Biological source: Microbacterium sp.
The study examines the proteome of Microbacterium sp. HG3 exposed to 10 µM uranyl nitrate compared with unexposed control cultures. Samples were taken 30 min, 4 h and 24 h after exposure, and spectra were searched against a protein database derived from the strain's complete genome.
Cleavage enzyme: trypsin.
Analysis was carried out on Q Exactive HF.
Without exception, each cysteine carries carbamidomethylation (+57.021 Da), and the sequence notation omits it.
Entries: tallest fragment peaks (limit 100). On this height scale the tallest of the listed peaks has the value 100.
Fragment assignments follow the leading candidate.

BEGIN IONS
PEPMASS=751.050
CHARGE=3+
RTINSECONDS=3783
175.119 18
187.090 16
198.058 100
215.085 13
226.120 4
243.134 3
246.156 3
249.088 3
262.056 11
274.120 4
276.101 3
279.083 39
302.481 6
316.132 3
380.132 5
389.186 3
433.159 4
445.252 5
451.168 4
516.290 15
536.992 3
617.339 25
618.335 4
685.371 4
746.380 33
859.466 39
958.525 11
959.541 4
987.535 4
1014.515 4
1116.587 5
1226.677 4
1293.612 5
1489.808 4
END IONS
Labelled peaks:
y(1) +R: 175.119
y(2) +A: 246.156
y(4) +QA: 445.252
y(5) +A: 516.290
y(6) +T: 617.339
y(7) +E: 746.380
y(8) +L: 859.466
y(9) +V: 958.525
b(2) +MM(+15.99): 279.083
b(3) +T: 380.132
b(4) +A: 451.168
b(12): 1293.612
b(2)-CH4SO: 215.085
b(3)-CH4SO: 316.132
b(4)-H2O: 433.159
internal PQ: 226.120
internal LE: 243.134
internal M(+15.99)T: 249.088
Rank 1: MM(+15.99)TAVGRPQFSAVLETAQAAR, likely, 75%; alternatively M(+15.99)MTAVGRPQFSAVLETAQAAR, unlikely, 20%
Localization is not certain.
Measured neutral mass: 2250.128 Da